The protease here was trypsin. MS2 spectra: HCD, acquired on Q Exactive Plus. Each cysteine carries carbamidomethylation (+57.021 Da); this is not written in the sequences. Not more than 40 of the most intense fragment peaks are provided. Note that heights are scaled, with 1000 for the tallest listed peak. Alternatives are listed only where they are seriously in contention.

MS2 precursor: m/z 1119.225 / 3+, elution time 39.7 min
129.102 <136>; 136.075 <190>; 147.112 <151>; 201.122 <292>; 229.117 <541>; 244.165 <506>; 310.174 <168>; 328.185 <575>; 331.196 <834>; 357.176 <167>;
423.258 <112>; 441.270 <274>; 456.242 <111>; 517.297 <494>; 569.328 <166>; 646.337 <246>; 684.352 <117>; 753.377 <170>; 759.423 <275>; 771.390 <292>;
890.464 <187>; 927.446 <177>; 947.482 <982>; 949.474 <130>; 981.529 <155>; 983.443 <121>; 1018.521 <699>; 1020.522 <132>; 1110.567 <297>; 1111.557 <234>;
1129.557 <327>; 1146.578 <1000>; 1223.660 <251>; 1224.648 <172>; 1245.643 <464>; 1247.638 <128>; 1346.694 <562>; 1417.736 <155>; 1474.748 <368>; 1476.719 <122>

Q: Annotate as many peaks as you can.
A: 147.112 (y1 +K); 244.165 (y2 +P); 331.196 (y3 +S); 517.297 (y5 +SV); 646.337 (y6 +E); 759.423 (y7 +L); 890.464 (y8 +M); 947.482 (y9 +G); 1018.521 (y10 +A); 1146.578 (y11 +Q); 1245.643 (y12 +V); 1346.694 (y13 +T); 1417.736 (y14 +A); 1474.748 (y15 +G); 229.117 (b2 +EV); 328.185 (b3 +V); 441.270 (b4 +L); 569.328 (b5 +Q); 684.352 (b6 +D); 771.390 (b7 +S); 981.529 (b9 +PL); 1110.567 (b10 +E); 129.102 (y1-H2O); 1129.557 (y11-NH3); 310.174 (b3-H2O); 423.258 (b4-H2O); 753.377 (b7-H2O); 201.122 (a2); 357.176 (LQD internal); 456.242 (VLQD internal)

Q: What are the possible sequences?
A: EVVLQDSPLELGTNEEQGATVQAGMLESVSPK
Confidence: 0.99

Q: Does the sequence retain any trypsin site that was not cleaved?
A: None were missed.

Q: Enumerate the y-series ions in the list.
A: y1, y2, y3, y5, y6, y7, y8, y9, y10, y11, y12, y13, y14 and y15.

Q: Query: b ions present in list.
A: b2, b3, b4, b5, b6, b7, b9 and b10.

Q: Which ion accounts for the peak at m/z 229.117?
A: m/z 229.117, ion b2, the first 2 residues (EV), charge 1+.